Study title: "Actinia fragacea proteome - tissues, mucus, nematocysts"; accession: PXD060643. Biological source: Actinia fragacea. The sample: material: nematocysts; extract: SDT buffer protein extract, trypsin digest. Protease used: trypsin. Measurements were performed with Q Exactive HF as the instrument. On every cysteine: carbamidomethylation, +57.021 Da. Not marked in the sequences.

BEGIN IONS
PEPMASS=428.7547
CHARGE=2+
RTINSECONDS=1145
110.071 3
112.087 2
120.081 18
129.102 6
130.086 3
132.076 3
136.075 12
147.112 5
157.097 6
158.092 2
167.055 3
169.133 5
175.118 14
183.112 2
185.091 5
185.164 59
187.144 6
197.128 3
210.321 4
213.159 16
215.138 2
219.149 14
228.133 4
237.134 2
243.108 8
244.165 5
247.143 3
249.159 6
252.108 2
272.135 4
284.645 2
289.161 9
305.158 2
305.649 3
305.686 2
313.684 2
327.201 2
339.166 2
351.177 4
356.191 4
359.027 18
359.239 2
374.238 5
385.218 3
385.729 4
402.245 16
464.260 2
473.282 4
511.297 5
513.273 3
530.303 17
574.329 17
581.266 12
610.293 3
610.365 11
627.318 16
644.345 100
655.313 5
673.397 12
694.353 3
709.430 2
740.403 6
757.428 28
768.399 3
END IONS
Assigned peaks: 110.071 Imm-H; 120.081 Imm-F; 129.102 y1-18; 130.086 y1-17; 147.112 y1; 219.149 a2; 247.143 b2; 305.686 y5^2; 374.238 y3; 511.297 y4; 610.365 y5; 709.430 y6
Top hit: FVVHNLK (0.90)
Modified residues: none
Molecular formula: C41H65N11O9
Monoisotopic mass: 855.4967 Da
Precursor error: -2.1 ppm
Share of listed intensity explained: 14%
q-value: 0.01
Residues whose order the peaks leave open: N5-L6